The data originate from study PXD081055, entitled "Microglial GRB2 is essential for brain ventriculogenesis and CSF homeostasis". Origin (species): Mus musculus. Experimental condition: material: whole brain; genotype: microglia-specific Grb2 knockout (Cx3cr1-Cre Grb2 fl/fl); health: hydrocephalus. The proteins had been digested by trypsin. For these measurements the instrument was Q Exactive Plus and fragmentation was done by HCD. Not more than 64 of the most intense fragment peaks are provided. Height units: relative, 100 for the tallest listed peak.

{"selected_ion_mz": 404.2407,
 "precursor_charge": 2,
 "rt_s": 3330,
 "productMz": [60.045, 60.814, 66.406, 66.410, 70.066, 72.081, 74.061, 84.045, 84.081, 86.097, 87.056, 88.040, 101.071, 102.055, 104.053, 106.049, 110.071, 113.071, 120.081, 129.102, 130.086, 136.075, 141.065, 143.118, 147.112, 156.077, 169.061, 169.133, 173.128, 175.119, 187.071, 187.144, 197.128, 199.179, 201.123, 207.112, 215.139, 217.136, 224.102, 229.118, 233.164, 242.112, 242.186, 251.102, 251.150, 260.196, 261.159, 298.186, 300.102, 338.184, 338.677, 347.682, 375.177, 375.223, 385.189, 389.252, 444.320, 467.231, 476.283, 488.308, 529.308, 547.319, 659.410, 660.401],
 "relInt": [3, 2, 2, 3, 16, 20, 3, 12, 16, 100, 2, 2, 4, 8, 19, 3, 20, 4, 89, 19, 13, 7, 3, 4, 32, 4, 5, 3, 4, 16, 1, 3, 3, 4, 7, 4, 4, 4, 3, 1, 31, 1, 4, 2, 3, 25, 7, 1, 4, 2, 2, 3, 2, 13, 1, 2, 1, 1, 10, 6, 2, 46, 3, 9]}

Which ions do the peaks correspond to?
{"60.045": "S immonium", "74.061": "T immonium", "86.097": "L/I immonium", "120.081": "F immonium", "175.119": "y1+", "187.144": "internal TL-CO", "197.128": "internal TL-H2O", "215.139": "internal TL", "233.164": "a2+", "261.159": "b2+", "389.252": "y3+", "476.283": "y4+", "529.308": "y5-H2O+", "547.319": "y5+", "660.401": "y6+"}

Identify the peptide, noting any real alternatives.
- FLASTLR 98%

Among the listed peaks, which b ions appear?
b2.

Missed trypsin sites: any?
Missed cleavages: none.

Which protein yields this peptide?
NACHT and WD repeat domain-containing protein 2 (Nwd2, Q6P5U7), residues 891 to 897.